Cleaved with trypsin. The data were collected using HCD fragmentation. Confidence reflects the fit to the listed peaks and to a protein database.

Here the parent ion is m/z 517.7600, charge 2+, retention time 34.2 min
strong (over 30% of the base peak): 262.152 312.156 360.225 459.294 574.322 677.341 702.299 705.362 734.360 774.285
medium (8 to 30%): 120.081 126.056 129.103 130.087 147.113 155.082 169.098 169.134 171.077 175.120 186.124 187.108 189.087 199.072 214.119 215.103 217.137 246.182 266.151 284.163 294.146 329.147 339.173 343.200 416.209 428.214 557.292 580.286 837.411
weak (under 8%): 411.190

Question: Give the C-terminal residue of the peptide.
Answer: Lysine, i.e. K.

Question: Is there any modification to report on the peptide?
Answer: The answer is yes: deamidation on N5.

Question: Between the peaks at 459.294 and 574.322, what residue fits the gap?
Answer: A residue mass of 115.027, that of asparagine (N) with deamidation, matches the observed gap of 115.028.

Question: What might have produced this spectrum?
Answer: ESIMN(deam)VNVK
Posterior probability: 0.90

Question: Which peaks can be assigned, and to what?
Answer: y1-H2O = 129.103, y1-NH3 = 130.087, y1 = 147.113, a2 = 189.087, b2-H2O = 199.072, y2 = 246.182, b3-H2O = 312.156, internal N(deam)VN = 329.147, y3-NH3 = 343.200, y3 = 360.225, internal N(deam)VNV = 428.214, y4 = 459.294, y5-NH3 = 557.292, y5 = 574.322, y6 = 705.362